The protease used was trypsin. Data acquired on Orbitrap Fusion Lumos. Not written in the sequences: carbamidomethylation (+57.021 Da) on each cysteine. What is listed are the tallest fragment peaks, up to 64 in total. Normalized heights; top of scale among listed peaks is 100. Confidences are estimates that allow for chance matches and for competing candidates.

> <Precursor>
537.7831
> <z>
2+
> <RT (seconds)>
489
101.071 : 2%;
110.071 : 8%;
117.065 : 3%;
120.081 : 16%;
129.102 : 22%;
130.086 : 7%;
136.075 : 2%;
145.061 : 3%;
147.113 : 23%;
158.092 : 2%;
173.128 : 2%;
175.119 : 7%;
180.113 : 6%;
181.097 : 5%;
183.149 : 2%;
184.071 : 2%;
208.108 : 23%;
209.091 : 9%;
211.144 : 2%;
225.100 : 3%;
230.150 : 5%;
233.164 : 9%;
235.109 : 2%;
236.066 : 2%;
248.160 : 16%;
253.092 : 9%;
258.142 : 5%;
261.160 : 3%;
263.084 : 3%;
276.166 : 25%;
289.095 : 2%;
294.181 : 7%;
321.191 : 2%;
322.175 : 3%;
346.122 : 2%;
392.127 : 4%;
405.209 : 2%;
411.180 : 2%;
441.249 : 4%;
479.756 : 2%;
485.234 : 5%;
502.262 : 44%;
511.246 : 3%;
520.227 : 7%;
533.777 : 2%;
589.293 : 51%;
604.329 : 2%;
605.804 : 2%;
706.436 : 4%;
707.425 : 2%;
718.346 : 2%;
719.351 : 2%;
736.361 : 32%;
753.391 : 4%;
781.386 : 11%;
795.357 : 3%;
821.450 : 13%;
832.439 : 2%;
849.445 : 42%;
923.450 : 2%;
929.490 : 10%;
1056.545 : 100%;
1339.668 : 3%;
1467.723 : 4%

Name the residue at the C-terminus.
Arginine, R.

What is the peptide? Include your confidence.
- QPLFSPETR | near certain, 99%

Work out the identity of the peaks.
101.07 (a1), 120.08 (imm F), 158.09 (y1-NH3), 175.12 (y1), 183.15 (int. PL-CO), 208.11 (b2-H2O), 209.09 (b2-NH3), 211.14 (int. PL), 233.16 (int. LF-CO), 235.11 (int. FS), 261.16 (int. LF), 276.17 (y2), 321.19 (b3-H2O), 322.18 (b3-NH3), 405.21 (y3), 485.23 (y4-NH3), 502.26 (y4), 589.29 (y5), 718.35 (y6-H2O), 736.36 (y6), 781.39 (b7-H2O), 849.45 (y7)

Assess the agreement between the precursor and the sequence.
That is an error of +1.0 ppm, since the calculated m/z is 537.7826.

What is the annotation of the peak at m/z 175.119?
m/z 175.119 is identified as y1, representing the last residue (R), charge 1+.

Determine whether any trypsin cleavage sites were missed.
The peptide contains none.